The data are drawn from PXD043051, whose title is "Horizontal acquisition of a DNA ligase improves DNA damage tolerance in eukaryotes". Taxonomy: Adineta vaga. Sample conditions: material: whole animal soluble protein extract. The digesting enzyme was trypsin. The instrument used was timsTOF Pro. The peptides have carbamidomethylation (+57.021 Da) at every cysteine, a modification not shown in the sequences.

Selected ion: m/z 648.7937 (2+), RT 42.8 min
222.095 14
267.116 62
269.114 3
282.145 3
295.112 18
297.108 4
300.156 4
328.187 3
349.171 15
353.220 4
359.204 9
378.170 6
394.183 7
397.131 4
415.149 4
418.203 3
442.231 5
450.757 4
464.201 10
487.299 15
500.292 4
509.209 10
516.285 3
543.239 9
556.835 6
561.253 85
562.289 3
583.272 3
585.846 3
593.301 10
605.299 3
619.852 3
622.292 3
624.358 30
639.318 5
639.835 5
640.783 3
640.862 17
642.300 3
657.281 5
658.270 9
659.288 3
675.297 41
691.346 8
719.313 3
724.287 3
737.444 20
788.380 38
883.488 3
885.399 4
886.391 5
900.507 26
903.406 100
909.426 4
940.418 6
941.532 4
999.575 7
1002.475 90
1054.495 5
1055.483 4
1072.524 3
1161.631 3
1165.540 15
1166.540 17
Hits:
1. MYVDLNPDSDK, very strong
Mods: none
Formula: C55H85N13O21S
Precursor mass error: +1.9 ppm
Bond coverage: 8 of 10
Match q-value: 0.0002
Order not shown by the fragments: S9-K11
Assigned peaks:
| m/z | ion |
|---|---|
| 267.116 | a(2) |
| 295.112 | b(2) |
| 328.187 | internal VDL |
| 349.171 | y(3) |
| 378.170 | internal YVD |
| 394.183 | b(3) |
| 415.149 | internal PDSD |
| 442.231 | internal VDLN |
| 464.201 | y(4) |
| 509.209 | b(4) |
| 543.239 | y(5)-H2O |
| 561.253 | y(5) |
| 583.272 | y(10)^2 |
| 622.292 | b(5) |
| 657.281 | y(6)-H2O |
| 658.270 | y(6)-NH3 |
| 675.297 | y(6) |
| 719.313 | b(6)-NH3 |
| 788.380 | y(7) |
| 885.399 | y(8)-H2O |
| 903.406 | y(8) |
| 1002.475 | y(9) |
| 1165.540 | y(10) |
| 1166.540 | y(10) M+1 |